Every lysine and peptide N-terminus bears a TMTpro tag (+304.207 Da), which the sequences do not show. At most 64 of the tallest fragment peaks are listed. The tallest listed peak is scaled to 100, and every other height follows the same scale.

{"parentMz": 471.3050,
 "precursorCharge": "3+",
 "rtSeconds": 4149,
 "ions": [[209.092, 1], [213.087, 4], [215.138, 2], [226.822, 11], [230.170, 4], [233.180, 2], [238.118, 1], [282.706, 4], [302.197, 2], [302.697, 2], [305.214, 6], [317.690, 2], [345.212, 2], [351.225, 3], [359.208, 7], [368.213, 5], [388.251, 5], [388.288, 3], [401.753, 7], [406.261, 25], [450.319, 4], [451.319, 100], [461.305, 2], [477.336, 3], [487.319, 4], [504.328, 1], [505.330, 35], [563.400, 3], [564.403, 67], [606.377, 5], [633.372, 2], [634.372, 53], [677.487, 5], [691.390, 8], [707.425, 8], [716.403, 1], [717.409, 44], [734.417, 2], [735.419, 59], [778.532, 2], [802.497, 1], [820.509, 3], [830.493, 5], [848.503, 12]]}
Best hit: TVETLLK (98%)
Mods: only the fixed ones | Elemental formula: C52[13C]14H116N10[15N]4O18 | Explained intensity: 84% | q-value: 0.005 | Source protein: Putative transcriptional regulator PhoB-like (Bd0374, Q6MQT6) | Measured neutral mass: 1410.893 Da | Order not shown by the fragments: none
Ion assignments: 215.138 = internal TL, 282.706 = y2++, 305.214 = cleaved tag, 406.261 = b1, 451.319 = y1, 477.336 = a2, 487.319 = b2-H2O, 505.330 = b2, 564.403 = y2, 606.377 = a3, 634.372 = b3, 677.487 = y3, 707.425 = a4, 717.409 = b4-H2O, 735.419 = b4, 778.532 = y4, 820.509 = a5, 830.493 = b5-H2O, 848.503 = b5

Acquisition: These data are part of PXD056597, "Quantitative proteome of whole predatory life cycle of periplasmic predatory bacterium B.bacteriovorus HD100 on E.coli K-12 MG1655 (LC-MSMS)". Sample source (organism): Bdellovibrio bacteriovorus HD100. Recorded for this sample: strain: HD100 and K-12 MG1655; material: cell pellet; genotype: wild type; medium: Ca/HEPES buffer. Proteins were subjected to digestion with trypsin. Mass spectrometer: Orbitrap Fusion Lumos.